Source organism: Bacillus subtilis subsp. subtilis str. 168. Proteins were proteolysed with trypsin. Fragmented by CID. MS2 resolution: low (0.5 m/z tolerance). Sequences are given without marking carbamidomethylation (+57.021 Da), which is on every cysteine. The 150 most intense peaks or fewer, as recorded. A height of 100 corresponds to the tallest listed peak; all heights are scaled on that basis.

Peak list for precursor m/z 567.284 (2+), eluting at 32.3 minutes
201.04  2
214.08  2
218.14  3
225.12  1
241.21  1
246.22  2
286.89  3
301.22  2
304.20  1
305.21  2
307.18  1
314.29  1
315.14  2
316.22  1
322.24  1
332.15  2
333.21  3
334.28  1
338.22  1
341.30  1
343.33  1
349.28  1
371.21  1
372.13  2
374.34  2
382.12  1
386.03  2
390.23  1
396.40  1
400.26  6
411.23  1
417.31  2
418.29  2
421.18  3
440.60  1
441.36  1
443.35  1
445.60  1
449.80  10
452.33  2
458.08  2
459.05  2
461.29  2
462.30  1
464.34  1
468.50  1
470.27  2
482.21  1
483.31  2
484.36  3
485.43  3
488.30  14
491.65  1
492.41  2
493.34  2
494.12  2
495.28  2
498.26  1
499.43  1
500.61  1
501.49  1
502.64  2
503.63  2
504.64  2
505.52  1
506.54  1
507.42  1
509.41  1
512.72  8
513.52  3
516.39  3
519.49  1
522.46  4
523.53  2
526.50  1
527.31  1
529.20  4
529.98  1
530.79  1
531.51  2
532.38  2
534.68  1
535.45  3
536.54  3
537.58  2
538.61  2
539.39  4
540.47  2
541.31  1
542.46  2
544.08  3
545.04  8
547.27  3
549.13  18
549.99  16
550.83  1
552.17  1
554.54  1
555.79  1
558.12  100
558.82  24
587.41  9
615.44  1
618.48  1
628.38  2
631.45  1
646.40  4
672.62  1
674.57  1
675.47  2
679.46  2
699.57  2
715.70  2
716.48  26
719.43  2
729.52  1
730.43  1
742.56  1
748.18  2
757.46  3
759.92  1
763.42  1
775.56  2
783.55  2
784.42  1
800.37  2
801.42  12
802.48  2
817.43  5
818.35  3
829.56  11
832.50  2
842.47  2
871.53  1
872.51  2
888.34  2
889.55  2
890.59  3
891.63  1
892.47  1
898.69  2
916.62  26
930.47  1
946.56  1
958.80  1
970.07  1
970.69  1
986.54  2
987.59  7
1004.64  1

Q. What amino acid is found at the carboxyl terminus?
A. K (lysine).

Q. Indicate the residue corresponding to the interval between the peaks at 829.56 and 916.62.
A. gap=87.06; residue=serine (S); residue mass=87.03

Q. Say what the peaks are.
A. {"374.34": "y3 +QVK", "488.30": "y4 +N", "587.41": "y5 +V", "716.48": "y6 +E", "829.56": "y7 +I", "916.62": "y8 +S", "218.14": "b2 +GC", "547.27": "b5 +SIE", "646.40": "b6 +V", "987.59": "b9 +NQV", "449.80": "y8-H2O++", "400.26": "b4-H2O", "529.20": "b5-H2O", "628.38": "b6-H2O", "558.12": "precursor-H2O++"}

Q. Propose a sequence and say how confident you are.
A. {"GCSIEVNQVK": 0.99}

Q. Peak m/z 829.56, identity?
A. That's y7 at m/z 829.56, in other words the last 7 residues (IEVNQVK), charge 1+.

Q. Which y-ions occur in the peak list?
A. y3, y4, y5, y6, y7 and y8.

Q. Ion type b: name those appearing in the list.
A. b2, b5, b6 and b9.

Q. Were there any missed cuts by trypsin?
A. None present.